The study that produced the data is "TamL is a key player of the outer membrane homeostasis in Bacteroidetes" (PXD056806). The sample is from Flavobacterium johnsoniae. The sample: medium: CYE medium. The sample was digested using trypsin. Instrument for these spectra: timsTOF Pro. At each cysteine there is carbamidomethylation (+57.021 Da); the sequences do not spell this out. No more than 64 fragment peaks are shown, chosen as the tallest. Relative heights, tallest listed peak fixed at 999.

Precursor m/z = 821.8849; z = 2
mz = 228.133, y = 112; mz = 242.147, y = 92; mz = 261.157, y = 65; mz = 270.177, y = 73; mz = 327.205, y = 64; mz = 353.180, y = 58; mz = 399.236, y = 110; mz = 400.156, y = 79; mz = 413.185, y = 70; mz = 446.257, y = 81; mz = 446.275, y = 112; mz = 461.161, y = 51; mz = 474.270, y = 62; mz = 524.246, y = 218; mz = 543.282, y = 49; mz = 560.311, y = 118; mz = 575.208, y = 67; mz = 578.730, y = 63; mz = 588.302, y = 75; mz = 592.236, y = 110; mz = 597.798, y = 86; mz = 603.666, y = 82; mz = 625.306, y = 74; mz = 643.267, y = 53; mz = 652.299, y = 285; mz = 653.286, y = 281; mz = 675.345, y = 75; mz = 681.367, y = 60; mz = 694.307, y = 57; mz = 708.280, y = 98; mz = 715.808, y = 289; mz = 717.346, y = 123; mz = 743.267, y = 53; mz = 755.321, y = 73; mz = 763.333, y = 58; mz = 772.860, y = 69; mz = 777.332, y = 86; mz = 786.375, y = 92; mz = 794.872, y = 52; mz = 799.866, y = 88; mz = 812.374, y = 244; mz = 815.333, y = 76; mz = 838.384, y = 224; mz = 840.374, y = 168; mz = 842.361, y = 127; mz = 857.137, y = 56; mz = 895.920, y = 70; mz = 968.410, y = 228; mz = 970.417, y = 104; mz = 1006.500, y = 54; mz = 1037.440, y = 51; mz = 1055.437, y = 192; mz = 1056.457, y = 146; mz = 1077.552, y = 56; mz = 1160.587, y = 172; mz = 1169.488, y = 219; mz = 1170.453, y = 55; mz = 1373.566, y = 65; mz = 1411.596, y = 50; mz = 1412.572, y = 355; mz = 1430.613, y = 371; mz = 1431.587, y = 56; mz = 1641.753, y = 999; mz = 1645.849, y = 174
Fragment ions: 228.133 (internal-LGG), 270.177 (b3), 327.205 (b4), 446.275 (a5), 474.270 (b5), 524.246 (y4), 653.286 (y5), 675.345 (b7), 715.808 (y12 2+), 763.333 (y13-H2O 2+), 786.375 (b8-H2O), 968.410 (y7), 1037.440 (y8-H2O), 1055.437 (y8), 1169.488 (y9), 1373.566 (y11), 1412.572 (y12-H2O), 1430.613 (y12)
Rank 1: VLGGFNSEWQ[Deamidated]DFSR - 0.80